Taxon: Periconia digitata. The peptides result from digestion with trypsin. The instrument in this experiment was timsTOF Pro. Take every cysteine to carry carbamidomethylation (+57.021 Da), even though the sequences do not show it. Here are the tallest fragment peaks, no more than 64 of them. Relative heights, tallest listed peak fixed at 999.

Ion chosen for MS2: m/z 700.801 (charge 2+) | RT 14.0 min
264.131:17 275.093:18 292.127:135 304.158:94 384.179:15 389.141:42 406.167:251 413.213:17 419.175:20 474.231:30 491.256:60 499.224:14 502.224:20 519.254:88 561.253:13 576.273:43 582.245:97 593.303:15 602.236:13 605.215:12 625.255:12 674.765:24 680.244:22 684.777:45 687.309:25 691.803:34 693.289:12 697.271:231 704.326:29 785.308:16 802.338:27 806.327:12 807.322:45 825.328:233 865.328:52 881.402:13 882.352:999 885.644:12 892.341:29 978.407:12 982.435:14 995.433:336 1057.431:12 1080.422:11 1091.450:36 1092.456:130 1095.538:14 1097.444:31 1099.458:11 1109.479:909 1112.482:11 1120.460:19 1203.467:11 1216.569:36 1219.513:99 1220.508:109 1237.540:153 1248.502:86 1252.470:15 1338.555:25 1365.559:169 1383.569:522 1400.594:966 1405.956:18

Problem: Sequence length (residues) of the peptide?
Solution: Number of residues: 11.

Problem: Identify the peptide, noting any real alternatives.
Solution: YQNLGQDYDER
Certainty: 99%

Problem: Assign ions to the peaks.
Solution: a2 = 264.131, b2 = 292.127, y2 = 304.158, b3-NH3 = 389.141, b3 = 406.167, internal-QNLG = 413.213, a4 = 491.256, b4-NH3 = 502.224, b4 = 519.254, b5 = 576.273, y4 = 582.245, y5-NH3 = 680.244, b6-NH3 = 687.309, parent-H2O^2 = 691.803, y5 = 697.271, b6 = 704.326, b7-NH3 = 802.338, y6-H2O = 807.322, y6 = 825.328, y7-NH3 = 865.328, y7 = 882.352, y8-NH3 = 978.407, b8 = 982.435, y8 = 995.433, b9-NH3 = 1080.422, y9-H2O = 1091.450, y9-NH3 = 1092.456, b9 = 1097.444, y9 = 1109.479, y10-H2O = 1219.513, y10-NH3 = 1220.508, y10 = 1237.540, parent = 1400.594